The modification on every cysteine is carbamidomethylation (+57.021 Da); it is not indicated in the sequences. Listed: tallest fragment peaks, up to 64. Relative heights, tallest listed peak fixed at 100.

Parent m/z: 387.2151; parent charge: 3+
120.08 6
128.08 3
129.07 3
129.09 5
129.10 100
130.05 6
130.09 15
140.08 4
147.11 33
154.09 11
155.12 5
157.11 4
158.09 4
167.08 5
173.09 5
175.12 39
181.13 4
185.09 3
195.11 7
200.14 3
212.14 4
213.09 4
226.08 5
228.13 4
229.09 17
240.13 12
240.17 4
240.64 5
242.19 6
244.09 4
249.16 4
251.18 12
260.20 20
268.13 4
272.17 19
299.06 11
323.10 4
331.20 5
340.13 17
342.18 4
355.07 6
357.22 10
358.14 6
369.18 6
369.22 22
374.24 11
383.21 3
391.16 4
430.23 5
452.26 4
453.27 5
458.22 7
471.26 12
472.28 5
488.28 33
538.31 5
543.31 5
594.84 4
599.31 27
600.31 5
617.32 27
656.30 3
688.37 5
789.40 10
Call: LKETAENNLK
Confidence: high, 99%
PTMs: none
Precursor error: -0.8 ppm
Explained intensity: 54%
Bond coverage: 8 of 9
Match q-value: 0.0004
Protein: Heat shock protein 105 kDa (Hsph1, Q61699)
Protein positions: 125-134
Protein's organism: Mus musculus
Observed mass: 1158.623 Da
Order taken from the database: L1-K2
Fragment annotation:
ion	m/z
y1+	147.11
y2+	260.20
y3+	374.24
y4+	488.28
y5+	617.32
y6+	688.37
y7+	789.40
b2+	242.19
b4+	472.28
b5+	543.31
y1-H2O+	129.10
y1-NH3+	130.09
y3-NH3+	357.22
y4-NH3+	471.26
y5-H2O+	599.31
y5-NH3+	600.31
ENN-H2O internal	340.13
NNL internal	342.18
ENN internal	358.14
KETA internal	430.23

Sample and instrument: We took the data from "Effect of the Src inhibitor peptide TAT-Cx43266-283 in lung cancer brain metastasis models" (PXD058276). Sample organism: Mus musculus. Conditions of this sample: extract: phosphopeptides (titanium dioxide enrichment). Digestion of the proteins employed trypsin. The data come from Q Exactive.